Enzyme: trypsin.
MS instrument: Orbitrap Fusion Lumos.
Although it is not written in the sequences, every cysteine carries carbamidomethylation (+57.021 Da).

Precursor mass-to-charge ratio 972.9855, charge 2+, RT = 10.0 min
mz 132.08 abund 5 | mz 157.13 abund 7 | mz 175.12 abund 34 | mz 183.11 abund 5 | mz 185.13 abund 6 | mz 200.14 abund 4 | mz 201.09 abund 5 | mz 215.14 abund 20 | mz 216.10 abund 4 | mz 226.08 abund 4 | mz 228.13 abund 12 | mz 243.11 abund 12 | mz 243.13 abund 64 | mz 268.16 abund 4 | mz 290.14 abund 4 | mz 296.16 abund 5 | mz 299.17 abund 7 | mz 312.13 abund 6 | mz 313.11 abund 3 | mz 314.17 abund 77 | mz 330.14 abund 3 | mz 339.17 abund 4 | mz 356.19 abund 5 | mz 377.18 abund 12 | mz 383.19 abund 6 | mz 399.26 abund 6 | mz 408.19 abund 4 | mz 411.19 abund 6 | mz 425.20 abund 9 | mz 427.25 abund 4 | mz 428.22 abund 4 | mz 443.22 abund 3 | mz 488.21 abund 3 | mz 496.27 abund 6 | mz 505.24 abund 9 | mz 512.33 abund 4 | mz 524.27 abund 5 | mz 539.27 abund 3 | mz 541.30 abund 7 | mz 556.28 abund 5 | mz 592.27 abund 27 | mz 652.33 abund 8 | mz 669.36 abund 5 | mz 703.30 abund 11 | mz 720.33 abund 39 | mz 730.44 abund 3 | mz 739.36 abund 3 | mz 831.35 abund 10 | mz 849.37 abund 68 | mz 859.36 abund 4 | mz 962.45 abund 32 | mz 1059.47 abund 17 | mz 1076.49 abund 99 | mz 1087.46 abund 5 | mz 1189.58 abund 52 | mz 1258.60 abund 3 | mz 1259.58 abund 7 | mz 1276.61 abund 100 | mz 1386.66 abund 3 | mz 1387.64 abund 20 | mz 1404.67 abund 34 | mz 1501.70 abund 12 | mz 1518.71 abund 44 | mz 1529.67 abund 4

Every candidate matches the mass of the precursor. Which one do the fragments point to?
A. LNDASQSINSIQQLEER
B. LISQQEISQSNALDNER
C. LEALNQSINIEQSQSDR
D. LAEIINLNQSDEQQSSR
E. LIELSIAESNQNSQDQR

Option C.

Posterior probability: 99%
Peak labels: 157.13 AL-CO internal | 175.12 y1 | 185.13 AL internal | 200.14 LN-CO internal | 201.09 EA internal | 215.14 a2 | 216.10 QS internal | 228.13 LN internal | 243.11 NQ internal | 243.13 b2 | 290.14 y2 | 296.16 b3-H2O | 299.17 ALN internal | 314.17 b3 | 330.14 NQS internal | 356.19 LNQ internal | 377.18 y3 | 428.22 EALN internal | 443.22 LNQS internal | 488.21 y4-NH3 | 505.24 y4 | 524.27 b5-NH3 | 541.30 b5 | 592.27 y5 | 652.33 b6-NH3 | 669.36 b6 | 703.30 y6-NH3 | 720.33 y6 | 739.36 b7-NH3 | 831.35 y7-H2O | 849.37 y7 | 962.45 y8 | 1059.47 y9-NH3 | 1076.49 y9 | 1189.58 y10 | 1258.60 y11-H2O | 1259.58 y11-NH3 | 1276.61 y11 | 1386.66 y12-H2O | 1387.64 y12-NH3 | 1404.67 y12 | 1518.71 y13